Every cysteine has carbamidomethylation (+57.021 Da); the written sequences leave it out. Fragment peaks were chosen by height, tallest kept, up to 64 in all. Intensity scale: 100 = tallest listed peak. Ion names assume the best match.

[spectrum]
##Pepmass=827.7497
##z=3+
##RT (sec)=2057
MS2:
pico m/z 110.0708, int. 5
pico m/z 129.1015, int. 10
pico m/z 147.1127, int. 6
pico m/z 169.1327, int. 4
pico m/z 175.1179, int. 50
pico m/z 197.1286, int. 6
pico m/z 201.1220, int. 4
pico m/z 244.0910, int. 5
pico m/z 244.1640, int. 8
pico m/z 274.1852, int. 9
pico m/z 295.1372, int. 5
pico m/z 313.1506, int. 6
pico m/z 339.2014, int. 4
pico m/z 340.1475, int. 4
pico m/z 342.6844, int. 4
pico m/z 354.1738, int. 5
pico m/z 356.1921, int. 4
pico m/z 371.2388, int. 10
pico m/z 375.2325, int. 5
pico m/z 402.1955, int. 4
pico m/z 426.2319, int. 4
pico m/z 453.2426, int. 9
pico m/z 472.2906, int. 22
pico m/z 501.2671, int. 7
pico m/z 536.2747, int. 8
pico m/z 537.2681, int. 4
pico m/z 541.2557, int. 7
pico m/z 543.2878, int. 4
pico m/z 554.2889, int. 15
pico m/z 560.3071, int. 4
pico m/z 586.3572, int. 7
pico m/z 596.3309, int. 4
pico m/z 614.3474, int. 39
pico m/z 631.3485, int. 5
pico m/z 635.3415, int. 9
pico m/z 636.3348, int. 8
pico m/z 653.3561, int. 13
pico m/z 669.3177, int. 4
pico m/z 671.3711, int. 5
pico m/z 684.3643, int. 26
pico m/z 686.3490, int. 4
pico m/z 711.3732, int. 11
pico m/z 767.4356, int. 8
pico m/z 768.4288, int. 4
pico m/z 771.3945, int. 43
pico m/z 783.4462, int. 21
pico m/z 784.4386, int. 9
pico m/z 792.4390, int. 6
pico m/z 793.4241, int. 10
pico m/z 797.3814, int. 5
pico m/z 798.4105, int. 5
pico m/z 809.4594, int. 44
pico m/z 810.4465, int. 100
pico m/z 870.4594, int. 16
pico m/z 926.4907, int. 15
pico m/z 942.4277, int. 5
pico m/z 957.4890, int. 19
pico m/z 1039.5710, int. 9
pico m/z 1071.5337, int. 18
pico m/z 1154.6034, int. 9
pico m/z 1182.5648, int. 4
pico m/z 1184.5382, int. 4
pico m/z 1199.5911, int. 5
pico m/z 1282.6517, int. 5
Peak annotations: y1 +R at 175.12, y2 +V at 274.19, y3 +P at 371.24, y4 +T at 472.29, y6 +PD at 684.36, y6++ at 342.68, y7 +S at 771.39, y8 +V at 870.46, y9 +S at 957.49, y10 +N at 1071.53, y10++ at 536.27, y11 +Q at 1199.59, b4 at 402.20, b5 +V at 501.27, b6 +L at 614.35, b9 +PSQ at 926.49, b10 +I at 1039.57, b11 +D at 1154.60, b12 +Q at 1282.65, y11-NH3 at 1182.56, b6-H2O at 596.33, b15-H2O++ at 797.38, internal PV-CO at 169.13, internal PV at 197.13, internal DQ at 244.09, internal PSQ-H2O at 295.14, internal PSQ at 313.15, internal LPSQ at 426.23, internal PSQID at 541.26, internal PSQIDQ at 669.32
Best match: KGTDVLPSQIDQQNSVSPDTPVR [very high, 99%]
Mods: none | Molecular formula: C104H173N31O39 | Calculated mass: 2480.2507 Da | Share of listed intensity explained: 50% | Source protein: Ligand-dependent nuclear receptor-interacting factor 1 (LRIF1, Q5T3J3) | Location: 370-392 | Measured neutral mass: 2480.227 Da | Order not shown by the fragments: K1-D4, P7-Q9, P18-D19

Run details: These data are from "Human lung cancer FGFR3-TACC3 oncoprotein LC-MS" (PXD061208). Species of origin: Homo sapiens. Recorded for this sample: strain: A549; material: cell lysate immunoprecipitate; extract: anti-FLAG immunoprecipitation. The protease used was trypsin. Mass spectrometer: Orbitrap Exploris 480. Fragmentation method: HCD.